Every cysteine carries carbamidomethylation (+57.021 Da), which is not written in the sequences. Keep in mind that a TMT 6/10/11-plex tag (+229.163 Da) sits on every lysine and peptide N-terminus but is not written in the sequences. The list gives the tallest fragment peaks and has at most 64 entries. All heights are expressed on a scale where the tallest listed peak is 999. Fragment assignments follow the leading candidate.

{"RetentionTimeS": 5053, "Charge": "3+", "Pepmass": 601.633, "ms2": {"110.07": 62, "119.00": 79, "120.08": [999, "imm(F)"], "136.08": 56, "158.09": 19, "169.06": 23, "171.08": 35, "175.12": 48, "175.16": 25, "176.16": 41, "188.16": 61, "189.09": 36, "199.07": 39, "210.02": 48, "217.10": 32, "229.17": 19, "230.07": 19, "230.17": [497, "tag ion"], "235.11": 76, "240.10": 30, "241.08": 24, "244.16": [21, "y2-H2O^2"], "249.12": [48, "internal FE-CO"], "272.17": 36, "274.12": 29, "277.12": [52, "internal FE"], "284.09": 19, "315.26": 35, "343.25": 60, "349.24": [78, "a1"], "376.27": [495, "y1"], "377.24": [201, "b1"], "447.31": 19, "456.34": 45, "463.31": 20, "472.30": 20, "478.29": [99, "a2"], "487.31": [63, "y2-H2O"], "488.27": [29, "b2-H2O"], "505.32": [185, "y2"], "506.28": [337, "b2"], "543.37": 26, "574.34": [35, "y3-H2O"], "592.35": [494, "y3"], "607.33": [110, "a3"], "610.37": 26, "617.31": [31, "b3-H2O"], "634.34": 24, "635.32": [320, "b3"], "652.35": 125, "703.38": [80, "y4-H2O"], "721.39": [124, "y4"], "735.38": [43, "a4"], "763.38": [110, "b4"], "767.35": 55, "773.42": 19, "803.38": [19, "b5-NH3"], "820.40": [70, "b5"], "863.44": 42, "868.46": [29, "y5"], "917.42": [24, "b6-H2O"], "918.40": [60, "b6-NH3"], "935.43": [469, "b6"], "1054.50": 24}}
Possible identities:
1) FEEQGDFESEK - 0.99
Modified residues: only the fixed ones; Formula: C74[13C]8H121N15[15N]2O28; Share of listed intensity explained: 79%; Bonds covered: 10 of 10; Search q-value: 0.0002; Organism: Homo sapiens; Neutral mass: 1801.877 Da

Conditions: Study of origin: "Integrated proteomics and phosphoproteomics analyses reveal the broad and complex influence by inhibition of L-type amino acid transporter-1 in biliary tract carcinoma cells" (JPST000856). In terms of species, the sample is from Homo sapiens. The digestion used trypsin. The instrument was Q Exactive.